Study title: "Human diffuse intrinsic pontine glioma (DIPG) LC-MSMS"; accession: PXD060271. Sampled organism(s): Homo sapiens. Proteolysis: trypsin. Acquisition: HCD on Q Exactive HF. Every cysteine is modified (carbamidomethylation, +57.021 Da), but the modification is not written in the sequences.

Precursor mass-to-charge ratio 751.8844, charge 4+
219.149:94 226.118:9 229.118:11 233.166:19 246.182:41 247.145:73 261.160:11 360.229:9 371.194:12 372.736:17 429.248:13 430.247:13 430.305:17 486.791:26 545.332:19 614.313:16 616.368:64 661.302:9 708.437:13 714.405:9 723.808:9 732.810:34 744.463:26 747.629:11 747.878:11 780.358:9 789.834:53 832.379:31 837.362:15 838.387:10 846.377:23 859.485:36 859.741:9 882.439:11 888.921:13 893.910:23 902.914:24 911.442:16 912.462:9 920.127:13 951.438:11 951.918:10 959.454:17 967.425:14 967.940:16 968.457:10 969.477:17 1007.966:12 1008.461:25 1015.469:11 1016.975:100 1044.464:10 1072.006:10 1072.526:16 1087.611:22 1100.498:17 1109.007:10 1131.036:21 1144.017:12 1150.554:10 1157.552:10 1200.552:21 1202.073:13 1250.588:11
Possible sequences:
* VFLSLMETGWFDNLLLDIDKADAIVK, carrying a calcium ion in place of two protons (+37.947 Da) at an undetermined site	about even, 40%
Precursor neutral mass: 3003.508 Da
Assigned peaks: 219.149 -> a2 | 229.118 -> int LD | 233.166 -> int FL-CO | 246.182 -> y2 | 247.145 -> b2 | 261.160 -> int FL | 360.229 -> b3 | 371.194 -> int ADAI | 372.736 -> y7++ | 429.248 -> b4-H2O | 430.247 -> y8++ | 430.305 -> y4 | 486.791 -> y9++ | 545.332 -> y5 | 614.313 -> y16+++ | 616.368 -> y6 | 744.463 -> y7 | 747.629 -> parent-NH3++++ | 747.878 -> parent-NH3++++ isotope | 859.485 -> y8 | 882.439 -> y23+++ | 912.462 -> y16-NH3++ | 920.127 -> y24+++ | 1087.611 -> y10 | 1157.552 -> y20++